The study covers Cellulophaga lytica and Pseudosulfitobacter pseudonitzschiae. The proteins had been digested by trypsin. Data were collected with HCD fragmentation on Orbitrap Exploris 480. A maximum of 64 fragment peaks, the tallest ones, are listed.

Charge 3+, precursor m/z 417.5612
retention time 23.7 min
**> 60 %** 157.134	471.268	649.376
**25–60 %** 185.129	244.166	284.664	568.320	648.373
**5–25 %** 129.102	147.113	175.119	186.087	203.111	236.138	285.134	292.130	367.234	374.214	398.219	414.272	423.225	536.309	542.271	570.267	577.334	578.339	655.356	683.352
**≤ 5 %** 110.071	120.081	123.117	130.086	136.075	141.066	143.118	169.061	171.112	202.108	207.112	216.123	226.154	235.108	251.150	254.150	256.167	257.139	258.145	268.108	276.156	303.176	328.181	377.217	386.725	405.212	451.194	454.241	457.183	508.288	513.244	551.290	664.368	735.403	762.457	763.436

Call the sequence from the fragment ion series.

The precursor ion (m/z 417.5612, charge 3+) has a neutral mass of 1249.662 Da.

y ions read from the C-terminal end; the starting point is water plus a proton (19.018):
y1 175.119: +156.101 = R
y2 303.176: +128.057 = Q
y3 374.214: +71.038 = A
y4 471.268: +97.054 = P
y5 568.320: +97.052 = P
From the final y ion to the full peptide (MH+): 682.35 = residues left unassigned

From a start of one proton (1.007), the b ions read from the N-terminal end:
b2 285.134: +284.127 = a gap, perhaps F + H
b3 398.219: +113.085 = L/I
b4 513.244: +115.025 = D
b5 570.267: +57.023 = G
b6 683.352: +113.085 = L/I

That gives [gap 284.127]LDGLPPAQR; these steps do not settle the rest. L is written for L/I.

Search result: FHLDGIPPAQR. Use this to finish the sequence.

284.127: FH, 284.127 by calculation
The peptide's calculated mass is 1249.657 Da.

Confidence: high
Fragment matches:
ion	m/z
Imm-H	110.07
Imm-F	120.08
y1	175.12
y4^2+	236.14
a2	257.14
y5^2+	284.66
b2	285.13
y2	303.18
y3	374.21
b3	398.22
y4-NH3	454.24
y4	471.27
b4	513.24
a5	542.27
y5-NH3	551.29
y5	568.32
b5	570.27
a6	655.36
b6	683.35
Looks chimeric with: AIAYGLPK [z=2] - y1 147.11, b2 185.13, y2 244.17, b3 256.17, y4 414.27, y5 577.33, y6 648.37